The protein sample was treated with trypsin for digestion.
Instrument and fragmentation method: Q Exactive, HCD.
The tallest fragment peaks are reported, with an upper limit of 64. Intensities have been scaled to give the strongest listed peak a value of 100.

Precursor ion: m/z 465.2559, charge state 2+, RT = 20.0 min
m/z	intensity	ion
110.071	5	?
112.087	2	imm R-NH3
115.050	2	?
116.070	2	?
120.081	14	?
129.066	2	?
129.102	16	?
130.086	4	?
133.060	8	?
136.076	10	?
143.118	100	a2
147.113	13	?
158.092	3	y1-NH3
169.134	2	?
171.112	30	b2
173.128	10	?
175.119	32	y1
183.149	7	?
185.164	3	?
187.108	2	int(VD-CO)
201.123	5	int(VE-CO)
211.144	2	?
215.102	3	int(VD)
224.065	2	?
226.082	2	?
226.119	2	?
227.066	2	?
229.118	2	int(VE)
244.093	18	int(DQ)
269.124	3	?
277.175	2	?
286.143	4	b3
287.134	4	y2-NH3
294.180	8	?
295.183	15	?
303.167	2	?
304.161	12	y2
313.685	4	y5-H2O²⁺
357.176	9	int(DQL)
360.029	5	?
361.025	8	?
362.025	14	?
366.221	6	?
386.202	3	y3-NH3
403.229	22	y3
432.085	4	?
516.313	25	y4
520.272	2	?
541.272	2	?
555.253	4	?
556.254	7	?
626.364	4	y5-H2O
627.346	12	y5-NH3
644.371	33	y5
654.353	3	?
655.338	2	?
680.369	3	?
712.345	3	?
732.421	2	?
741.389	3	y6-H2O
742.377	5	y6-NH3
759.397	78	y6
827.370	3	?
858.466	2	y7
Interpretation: AVDQLVER, confident, 99%
Mods: none
Chemical formula: C39H68N12O14
Theoretical neutral mass: 928.4978 Da
Error: -0.6 ppm
Intensity explained: 67%
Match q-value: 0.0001
Measured neutral mass: 928.497 Da
Order not shown by the fragments: none